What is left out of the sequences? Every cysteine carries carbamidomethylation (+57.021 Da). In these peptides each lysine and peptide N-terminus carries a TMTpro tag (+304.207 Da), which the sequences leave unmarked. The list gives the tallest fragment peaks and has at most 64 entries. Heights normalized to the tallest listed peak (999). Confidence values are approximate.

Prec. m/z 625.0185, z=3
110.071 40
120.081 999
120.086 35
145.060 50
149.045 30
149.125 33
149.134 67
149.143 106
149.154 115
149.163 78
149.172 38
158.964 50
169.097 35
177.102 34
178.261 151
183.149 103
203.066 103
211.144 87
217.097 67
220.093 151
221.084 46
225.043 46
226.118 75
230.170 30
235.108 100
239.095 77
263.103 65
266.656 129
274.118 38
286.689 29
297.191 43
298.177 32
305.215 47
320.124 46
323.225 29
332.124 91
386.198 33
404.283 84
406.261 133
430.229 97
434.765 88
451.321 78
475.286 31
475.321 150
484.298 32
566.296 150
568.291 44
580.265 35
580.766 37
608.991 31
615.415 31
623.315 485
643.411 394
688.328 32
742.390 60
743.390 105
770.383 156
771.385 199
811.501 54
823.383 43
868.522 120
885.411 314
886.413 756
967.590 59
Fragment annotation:
ion	m/z
y2 +SN	220.093
y4 +PI	430.229
b1 +V	404.283
b2 +A	475.321
b4 +PA	643.411
b6 +PA	811.501
b7 +G	868.522
b8 +V	967.590
y2-NH3	203.066
a4	615.415
int(PAG)	226.118
int(PIS)	298.177
imm(F)	120.081
cleaved tag	305.215
Peptide: VAPAPAGVFTDIPISN (firm, 99%)
Calculated monoisotopic mass: 1872.0318 Da
Precursor mass error: +1.0 ppm
Intensity explained: 34%
Backbone bonds with an ion: 8 of 15
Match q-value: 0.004
Protein's organism: Mus musculus
Residues the ladder does not order: P3-A4, P5-A6, F9-I12, P13-I14, S15-N16

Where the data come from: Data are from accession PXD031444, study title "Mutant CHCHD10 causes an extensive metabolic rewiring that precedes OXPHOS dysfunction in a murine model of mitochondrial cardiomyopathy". The sample was taken from Mus musculus. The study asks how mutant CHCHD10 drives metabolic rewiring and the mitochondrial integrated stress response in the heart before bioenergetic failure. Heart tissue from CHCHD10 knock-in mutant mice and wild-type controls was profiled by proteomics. The peptides come from proteins digested with trypsin. Instrument used: Orbitrap Fusion Lumos. Fragmentation used: HCD.